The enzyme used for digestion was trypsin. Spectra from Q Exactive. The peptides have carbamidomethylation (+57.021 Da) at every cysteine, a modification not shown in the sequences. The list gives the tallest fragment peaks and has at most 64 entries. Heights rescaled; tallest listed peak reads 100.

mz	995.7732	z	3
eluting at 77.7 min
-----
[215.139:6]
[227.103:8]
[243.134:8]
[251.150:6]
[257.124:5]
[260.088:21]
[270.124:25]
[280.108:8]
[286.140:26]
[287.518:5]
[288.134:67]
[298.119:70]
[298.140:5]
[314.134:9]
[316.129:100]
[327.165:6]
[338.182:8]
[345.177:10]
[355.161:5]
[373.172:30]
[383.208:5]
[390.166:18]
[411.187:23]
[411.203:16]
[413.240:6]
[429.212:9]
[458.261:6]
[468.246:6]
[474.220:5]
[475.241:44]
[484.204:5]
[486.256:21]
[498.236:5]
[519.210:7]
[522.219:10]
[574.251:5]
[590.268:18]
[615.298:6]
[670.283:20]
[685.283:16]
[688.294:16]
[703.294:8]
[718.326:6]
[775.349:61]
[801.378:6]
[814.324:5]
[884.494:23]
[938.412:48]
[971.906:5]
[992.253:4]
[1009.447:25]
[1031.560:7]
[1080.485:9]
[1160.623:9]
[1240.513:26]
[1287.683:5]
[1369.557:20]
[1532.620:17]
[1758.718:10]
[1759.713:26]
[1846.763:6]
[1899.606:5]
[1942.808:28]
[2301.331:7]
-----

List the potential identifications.
EWISDGLIEPSPEYECAAYGQDHYR - confident

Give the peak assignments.
y2 = 338.18; y3 = 475.24; y4 = 590.27; y5 = 718.33; y6 = 775.35; y7 = 938.41; y8 = 1009.45; y9 = 1080.49; y10 = 1240.51; y11 = 1369.56; y11++ = 685.28; y12 = 1532.62; y14 = 1758.72; y16 = 1942.81; y16++ = 971.91; b2 = 316.13; b3 = 429.21; b6 = 688.29; b7 = 801.38; b2-H2O = 298.12; b3-H2O = 411.20; b4-H2O = 498.24; b6-H2O = 670.28; a2 = 288.13; int. IE-CO = 215.14; int. EP = 227.10; int. IE = 243.13; int. SDG = 260.09; int. DGL = 286.14; int. EPS = 314.13; int. ISDG = 373.17; int. PEY = 390.17; int. EPSP = 411.19; int. GLIE = 413.24; int. PEYE = 519.21; int. PSPEY = 574.25; int. PSPEYE = 703.29

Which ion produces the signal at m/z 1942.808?
The peak at m/z 1942.808 belongs to y16, i.e. the last 16 residues (PSPEYECAAYGQDHYR), charge 1+.

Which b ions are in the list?
b2, b3, b6 and b7.

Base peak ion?
What appears at m/z 316.129 is b2, namely the first 2 residues (EW), charge 1+.